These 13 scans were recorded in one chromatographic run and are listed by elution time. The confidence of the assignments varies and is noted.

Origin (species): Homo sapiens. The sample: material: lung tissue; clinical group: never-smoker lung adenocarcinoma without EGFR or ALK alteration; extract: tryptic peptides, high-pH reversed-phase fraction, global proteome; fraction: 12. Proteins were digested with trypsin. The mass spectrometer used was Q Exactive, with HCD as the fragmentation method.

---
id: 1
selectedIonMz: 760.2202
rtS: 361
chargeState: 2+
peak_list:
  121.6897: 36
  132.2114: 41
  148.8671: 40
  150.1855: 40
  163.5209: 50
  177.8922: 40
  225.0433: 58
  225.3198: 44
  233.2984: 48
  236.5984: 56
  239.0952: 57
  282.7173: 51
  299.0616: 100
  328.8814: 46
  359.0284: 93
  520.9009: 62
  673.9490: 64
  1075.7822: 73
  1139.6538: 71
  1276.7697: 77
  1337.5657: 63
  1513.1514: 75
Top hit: no reliable match

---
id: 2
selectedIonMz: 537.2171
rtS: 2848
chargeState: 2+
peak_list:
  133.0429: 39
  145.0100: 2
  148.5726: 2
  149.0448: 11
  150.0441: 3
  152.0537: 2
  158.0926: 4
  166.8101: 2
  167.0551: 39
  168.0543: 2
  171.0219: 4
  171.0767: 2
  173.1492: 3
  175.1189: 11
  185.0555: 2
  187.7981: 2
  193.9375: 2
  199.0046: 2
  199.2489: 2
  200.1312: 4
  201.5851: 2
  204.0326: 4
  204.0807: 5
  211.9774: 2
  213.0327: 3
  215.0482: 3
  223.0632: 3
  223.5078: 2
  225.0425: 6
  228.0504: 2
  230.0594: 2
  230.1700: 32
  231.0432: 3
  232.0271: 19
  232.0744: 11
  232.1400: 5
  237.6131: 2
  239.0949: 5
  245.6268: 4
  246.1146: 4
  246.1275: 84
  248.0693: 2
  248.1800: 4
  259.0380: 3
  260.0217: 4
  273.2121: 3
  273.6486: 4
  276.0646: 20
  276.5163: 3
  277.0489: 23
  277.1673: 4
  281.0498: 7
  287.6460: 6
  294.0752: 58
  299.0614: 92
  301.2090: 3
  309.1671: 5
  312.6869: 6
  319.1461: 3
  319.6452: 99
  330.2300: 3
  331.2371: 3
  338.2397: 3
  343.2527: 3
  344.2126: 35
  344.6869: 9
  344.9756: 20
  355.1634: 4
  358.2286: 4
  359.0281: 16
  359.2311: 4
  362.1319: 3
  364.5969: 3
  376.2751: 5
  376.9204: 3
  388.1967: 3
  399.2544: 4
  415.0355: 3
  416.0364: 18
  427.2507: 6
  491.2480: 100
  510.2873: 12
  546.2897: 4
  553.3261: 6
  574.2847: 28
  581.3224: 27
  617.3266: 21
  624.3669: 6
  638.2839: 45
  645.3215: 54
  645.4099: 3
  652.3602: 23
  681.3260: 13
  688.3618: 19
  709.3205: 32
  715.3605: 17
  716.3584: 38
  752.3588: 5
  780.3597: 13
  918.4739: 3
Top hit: no confident match

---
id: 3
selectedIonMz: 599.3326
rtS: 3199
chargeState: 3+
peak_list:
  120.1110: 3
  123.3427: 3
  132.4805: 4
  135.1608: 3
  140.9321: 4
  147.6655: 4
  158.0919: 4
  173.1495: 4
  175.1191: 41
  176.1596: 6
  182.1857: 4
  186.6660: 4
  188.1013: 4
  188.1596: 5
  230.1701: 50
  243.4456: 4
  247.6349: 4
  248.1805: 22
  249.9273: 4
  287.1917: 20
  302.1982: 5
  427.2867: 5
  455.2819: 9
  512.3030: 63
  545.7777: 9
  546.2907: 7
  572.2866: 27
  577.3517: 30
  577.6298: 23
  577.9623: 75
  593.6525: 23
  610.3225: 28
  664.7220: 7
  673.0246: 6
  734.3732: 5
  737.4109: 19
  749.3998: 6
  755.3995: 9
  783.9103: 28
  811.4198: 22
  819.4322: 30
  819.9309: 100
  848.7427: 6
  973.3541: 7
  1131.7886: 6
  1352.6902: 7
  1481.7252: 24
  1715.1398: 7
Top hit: none found

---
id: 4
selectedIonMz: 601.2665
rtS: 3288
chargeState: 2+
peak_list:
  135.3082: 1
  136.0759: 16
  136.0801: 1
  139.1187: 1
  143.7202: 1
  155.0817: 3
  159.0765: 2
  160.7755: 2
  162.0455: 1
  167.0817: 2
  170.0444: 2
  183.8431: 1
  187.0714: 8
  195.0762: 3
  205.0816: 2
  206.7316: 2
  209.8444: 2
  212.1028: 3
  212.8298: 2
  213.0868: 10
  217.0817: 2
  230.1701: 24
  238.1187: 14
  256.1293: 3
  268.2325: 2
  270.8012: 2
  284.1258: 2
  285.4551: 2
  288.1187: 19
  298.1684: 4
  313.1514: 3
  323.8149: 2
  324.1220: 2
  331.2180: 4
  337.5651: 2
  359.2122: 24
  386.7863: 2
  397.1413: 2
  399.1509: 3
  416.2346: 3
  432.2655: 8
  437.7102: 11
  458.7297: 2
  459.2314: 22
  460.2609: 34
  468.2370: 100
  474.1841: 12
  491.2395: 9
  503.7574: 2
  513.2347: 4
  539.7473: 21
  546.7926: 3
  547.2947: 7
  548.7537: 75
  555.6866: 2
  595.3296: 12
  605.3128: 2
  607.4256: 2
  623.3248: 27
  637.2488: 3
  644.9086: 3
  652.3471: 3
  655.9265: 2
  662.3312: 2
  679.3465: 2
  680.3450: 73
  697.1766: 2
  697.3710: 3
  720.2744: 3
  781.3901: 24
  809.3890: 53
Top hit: not identified

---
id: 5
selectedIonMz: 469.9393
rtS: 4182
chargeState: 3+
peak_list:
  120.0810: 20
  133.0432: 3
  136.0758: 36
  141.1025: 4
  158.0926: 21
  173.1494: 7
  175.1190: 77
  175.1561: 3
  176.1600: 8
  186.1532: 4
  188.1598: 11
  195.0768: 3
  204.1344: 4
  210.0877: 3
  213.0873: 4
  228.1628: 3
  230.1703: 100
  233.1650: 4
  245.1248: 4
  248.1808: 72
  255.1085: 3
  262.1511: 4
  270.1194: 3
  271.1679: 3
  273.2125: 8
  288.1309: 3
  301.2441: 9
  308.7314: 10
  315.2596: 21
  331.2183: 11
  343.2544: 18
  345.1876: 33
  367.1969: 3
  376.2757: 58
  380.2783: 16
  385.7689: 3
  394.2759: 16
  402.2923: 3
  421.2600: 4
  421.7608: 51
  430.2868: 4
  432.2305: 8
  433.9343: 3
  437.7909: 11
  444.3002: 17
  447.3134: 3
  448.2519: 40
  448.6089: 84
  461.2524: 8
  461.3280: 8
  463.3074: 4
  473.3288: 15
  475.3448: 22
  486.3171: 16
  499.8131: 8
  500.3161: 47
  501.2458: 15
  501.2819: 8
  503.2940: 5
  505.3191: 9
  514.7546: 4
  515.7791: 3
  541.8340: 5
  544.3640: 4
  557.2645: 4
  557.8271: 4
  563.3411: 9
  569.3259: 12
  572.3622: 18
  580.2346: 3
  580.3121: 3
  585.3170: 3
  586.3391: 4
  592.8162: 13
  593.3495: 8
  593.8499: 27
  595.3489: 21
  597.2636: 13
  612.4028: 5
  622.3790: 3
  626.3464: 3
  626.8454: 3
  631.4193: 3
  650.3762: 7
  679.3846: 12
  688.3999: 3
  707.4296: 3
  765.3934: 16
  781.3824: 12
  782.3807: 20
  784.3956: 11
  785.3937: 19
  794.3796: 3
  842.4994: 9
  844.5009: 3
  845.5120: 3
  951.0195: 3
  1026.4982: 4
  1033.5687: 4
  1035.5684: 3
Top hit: [TMT6plex]-ISK[TMT6plex]PDM[Oxidation]SR (confidence 0.70)
Marked peaks: {"158.09": "y1-NH3", "175.12": "y1", "230.17": "intact tag", "245.12": "y2-NH3", "262.15": "y2", "315.26": "a1", "343.25": "b1", "345.19": "y3-CH4SO", "394.28": "b3(2+)", "402.29": "a2", "430.29": "b2", "448.61": "prec-CH4SO(3+)", "500.32": "b5(2+)", "557.26": "y5-CH4SO"}

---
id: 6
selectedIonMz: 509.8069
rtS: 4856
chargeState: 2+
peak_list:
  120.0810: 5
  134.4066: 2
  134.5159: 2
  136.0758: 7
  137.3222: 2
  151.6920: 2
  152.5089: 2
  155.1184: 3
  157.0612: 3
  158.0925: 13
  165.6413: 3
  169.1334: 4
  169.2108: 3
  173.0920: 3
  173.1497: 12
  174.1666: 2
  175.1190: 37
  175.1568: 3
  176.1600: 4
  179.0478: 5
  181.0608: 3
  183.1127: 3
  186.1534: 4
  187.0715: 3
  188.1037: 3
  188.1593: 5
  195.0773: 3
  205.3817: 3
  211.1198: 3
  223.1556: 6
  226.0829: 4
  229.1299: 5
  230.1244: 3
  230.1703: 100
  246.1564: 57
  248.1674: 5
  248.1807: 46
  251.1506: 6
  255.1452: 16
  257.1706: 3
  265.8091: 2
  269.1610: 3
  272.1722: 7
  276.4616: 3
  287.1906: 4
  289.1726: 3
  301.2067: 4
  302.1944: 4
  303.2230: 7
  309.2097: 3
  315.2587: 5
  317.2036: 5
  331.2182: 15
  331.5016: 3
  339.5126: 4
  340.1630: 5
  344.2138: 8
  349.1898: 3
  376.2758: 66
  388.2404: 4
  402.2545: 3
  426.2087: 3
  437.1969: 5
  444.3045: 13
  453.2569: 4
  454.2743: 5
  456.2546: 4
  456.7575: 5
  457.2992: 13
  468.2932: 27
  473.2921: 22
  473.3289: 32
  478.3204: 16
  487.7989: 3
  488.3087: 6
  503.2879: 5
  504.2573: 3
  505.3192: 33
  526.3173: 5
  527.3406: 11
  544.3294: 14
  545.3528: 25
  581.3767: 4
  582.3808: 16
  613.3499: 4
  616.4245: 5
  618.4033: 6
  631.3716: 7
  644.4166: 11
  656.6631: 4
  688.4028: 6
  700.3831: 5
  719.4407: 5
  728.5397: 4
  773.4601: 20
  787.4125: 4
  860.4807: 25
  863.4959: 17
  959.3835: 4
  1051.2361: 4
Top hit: [TMT6plex]-SRSAGRR (confidence 0.40)
Marked peaks: {"158.09": "y1-NH3", "175.12": "y1", "230.17": "intact tag", "317.20": "b1", "331.22": "y2", "388.24": "y3", "613.35": "b4-H2O", "631.37": "b4", "688.40": "b5"}

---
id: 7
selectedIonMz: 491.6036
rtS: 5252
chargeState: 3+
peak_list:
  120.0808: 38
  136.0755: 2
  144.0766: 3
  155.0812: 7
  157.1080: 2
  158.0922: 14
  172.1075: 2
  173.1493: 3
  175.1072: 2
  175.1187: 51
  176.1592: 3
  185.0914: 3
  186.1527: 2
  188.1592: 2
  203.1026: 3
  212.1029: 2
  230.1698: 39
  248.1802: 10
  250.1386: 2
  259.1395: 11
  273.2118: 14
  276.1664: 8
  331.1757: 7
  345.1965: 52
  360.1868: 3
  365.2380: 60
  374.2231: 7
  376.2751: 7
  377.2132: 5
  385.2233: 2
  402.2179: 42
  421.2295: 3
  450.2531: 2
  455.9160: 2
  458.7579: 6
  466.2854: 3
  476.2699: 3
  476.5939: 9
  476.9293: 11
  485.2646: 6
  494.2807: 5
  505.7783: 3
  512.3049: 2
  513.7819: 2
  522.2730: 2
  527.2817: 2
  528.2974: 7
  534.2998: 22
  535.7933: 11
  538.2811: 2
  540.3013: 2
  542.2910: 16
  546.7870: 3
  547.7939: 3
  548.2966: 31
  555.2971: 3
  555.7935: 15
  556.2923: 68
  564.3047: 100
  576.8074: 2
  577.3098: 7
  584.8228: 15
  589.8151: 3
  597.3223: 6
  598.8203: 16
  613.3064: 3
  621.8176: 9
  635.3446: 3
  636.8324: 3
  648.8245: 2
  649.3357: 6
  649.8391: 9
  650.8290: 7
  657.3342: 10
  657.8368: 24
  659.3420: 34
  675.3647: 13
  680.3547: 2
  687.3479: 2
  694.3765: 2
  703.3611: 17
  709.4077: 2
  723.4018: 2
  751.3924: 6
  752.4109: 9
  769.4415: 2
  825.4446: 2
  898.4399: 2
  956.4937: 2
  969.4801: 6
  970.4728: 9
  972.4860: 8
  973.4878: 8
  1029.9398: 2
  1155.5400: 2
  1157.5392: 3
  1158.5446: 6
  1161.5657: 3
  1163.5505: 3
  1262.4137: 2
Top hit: no confident match

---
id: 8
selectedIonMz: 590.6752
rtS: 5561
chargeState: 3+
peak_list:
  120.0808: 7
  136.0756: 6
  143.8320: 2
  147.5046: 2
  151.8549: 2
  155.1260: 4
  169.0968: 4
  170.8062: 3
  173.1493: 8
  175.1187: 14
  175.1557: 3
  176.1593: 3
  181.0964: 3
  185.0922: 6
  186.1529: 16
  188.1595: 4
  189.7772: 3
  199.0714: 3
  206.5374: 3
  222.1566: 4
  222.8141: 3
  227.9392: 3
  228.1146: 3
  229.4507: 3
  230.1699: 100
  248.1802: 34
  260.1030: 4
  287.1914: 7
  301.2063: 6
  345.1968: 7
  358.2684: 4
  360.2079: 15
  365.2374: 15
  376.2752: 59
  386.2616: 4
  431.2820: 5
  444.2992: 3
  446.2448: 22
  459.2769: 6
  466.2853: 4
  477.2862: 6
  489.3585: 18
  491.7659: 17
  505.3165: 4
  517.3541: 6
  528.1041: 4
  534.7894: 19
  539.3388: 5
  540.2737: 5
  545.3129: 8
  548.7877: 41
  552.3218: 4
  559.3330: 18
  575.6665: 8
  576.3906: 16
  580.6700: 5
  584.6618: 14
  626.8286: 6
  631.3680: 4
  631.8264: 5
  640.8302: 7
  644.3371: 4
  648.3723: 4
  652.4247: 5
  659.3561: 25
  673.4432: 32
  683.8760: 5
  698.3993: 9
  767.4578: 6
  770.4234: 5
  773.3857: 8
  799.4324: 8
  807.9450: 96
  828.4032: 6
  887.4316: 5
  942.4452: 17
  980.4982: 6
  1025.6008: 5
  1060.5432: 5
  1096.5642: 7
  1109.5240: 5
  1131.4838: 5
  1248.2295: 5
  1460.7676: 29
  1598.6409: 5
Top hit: unassigned

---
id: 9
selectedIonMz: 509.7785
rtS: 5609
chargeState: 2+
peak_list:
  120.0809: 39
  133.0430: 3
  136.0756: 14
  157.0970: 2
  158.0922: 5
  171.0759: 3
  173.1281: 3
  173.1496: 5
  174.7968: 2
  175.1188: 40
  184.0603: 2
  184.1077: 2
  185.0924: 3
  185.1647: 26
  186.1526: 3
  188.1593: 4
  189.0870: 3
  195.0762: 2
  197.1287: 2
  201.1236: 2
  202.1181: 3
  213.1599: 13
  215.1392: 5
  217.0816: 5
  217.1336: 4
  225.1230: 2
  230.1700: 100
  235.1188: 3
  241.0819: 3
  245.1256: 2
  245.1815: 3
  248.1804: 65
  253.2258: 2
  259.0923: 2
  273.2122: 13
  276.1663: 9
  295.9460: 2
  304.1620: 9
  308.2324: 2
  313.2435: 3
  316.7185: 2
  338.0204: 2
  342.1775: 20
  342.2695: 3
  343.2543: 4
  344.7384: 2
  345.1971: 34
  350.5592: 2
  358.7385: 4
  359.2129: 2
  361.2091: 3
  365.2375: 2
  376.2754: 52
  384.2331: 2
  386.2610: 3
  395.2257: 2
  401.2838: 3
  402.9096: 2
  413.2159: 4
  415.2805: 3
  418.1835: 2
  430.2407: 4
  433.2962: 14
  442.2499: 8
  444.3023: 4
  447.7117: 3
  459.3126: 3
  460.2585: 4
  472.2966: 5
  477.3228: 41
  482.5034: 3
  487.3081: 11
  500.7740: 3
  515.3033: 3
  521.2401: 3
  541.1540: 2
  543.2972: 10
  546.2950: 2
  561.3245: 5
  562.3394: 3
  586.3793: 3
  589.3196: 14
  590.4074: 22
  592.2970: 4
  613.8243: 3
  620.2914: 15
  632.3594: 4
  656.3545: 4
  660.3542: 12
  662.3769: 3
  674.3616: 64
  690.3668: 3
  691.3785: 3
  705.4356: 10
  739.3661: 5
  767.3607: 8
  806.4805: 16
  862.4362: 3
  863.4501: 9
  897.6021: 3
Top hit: [TMT6plex]-DPFAPSR (confidence 0.50)
Marked peaks: {"120.08": "F immonium", "158.09": "y1-NH3", "175.12": "y1", "230.17": "intact tag", "245.13": "y2-NH3", "342.18": "y3-NH3", "345.20": "b1", "413.22": "y4-NH3", "430.24": "y4", "442.25": "b2", "500.77": "prec-H2O(2+)", "561.32": "a3", "589.32": "b3", "632.36": "a4", "656.35": "y6-H2O", "660.35": "b4", "674.36": "y6"}

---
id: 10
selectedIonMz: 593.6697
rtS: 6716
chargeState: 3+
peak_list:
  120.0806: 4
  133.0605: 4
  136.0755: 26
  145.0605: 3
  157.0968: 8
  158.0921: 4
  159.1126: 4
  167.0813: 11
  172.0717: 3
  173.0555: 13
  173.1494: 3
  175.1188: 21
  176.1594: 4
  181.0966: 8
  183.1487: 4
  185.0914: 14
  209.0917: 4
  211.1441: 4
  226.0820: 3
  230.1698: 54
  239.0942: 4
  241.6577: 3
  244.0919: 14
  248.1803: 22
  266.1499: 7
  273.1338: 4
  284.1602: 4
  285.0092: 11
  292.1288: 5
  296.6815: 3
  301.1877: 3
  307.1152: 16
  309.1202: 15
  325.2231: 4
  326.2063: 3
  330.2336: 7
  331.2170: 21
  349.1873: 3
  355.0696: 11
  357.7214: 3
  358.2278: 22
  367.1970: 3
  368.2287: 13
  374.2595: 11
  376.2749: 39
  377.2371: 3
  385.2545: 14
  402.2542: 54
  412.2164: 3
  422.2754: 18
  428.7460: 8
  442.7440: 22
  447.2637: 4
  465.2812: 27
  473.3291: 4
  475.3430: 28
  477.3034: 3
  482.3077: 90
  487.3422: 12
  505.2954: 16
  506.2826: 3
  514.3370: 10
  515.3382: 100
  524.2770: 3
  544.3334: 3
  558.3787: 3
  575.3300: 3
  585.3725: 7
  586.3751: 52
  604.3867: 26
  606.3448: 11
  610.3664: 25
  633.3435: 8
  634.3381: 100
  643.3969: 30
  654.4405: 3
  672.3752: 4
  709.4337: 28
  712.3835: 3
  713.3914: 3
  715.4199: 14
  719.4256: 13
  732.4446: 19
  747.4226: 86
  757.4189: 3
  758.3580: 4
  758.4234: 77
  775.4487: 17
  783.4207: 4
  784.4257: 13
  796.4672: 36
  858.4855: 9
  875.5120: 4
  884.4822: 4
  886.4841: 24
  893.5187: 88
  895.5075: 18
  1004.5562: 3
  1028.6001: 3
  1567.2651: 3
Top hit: no confident match

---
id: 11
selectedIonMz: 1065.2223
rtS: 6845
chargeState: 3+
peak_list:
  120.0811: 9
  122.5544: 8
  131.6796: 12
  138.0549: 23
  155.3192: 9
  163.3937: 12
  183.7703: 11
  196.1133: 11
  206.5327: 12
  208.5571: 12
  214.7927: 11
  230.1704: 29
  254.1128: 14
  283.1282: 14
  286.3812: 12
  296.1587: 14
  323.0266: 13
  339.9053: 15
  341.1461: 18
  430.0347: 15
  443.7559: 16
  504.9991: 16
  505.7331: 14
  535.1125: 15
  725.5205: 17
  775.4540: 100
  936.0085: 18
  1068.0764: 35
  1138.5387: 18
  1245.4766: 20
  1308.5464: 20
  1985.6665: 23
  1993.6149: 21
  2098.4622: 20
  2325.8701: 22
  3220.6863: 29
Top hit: unidentified

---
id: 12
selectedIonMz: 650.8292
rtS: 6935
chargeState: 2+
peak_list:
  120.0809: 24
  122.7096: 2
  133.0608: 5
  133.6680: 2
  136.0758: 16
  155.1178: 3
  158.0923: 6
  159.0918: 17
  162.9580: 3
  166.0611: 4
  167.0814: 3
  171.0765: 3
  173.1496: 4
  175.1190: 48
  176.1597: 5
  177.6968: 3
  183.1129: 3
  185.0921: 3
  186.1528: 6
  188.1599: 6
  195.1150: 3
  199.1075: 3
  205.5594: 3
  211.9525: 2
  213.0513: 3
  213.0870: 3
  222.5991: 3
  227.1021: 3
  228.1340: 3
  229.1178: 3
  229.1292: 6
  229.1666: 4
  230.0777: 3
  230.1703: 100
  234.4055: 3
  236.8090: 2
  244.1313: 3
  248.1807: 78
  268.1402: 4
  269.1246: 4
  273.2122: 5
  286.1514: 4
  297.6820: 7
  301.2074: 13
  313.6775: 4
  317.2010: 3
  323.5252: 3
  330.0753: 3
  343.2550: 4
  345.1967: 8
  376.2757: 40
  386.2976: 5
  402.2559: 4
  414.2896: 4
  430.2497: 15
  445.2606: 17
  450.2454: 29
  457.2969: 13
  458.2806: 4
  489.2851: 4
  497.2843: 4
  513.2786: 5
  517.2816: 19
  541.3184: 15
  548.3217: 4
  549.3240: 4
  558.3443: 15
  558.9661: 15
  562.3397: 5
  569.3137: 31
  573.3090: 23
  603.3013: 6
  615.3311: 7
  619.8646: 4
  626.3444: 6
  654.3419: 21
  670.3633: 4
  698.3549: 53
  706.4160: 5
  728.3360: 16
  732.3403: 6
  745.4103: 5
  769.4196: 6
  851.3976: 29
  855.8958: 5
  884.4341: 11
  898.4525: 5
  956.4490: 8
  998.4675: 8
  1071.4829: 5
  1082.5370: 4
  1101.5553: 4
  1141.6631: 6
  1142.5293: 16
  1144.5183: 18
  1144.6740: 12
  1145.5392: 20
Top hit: unknown

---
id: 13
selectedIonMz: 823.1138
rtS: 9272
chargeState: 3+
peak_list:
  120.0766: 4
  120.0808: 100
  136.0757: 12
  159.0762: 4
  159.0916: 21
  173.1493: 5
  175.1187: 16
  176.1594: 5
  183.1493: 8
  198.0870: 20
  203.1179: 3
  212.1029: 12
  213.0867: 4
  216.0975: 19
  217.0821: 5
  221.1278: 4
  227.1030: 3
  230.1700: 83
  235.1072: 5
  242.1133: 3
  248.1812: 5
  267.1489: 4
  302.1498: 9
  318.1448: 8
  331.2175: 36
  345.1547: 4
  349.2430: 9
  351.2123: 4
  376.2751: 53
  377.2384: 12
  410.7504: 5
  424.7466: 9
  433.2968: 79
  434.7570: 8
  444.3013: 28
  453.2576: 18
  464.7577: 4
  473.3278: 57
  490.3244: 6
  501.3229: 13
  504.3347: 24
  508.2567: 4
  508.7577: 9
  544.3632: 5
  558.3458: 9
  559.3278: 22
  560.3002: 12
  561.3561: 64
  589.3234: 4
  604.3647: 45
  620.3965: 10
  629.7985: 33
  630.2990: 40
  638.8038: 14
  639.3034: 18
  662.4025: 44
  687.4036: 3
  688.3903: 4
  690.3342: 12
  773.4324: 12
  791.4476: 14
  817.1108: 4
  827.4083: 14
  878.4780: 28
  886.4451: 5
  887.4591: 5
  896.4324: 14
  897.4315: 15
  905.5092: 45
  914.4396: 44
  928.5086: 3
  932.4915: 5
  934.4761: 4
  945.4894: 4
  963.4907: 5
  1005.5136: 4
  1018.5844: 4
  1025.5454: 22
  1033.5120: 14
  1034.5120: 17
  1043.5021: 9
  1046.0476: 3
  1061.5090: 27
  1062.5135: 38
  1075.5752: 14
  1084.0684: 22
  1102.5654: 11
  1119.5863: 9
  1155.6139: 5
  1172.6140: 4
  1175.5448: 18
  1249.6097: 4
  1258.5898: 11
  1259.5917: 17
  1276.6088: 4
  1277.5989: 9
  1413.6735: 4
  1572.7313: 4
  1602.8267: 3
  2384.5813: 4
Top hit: [TMT6plex]-FINPFGLASATPATSTSMIRR (confidence 0.90)
Modifications: a TMT 6/10/11-plex tag on the N-terminus
Cleavages seen: 9 of 20
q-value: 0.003
Protein's organism: Homo sapiens
Marked peaks: {"120.08": "F immonium", "175.12": "y1", "230.17": "intact tag", "302.15": "PFG internal", "331.22": "y2", "349.24": "a1", "377.24": "b1", "444.30": "y3", "490.32": "b2", "560.30": "y10(2+)", "604.36": "b3", "817.11": "prec-H2O(3+)", "905.51": "b6", "932.49": "y18(2+)", "934.48": "y8-NH3", "1005.51": "y9-NH3", "1018.58": "b7", "1046.05": "y20(2+)", "1102.57": "y10-NH3", "1119.59": "y10", "1602.83": "y16-NH3"}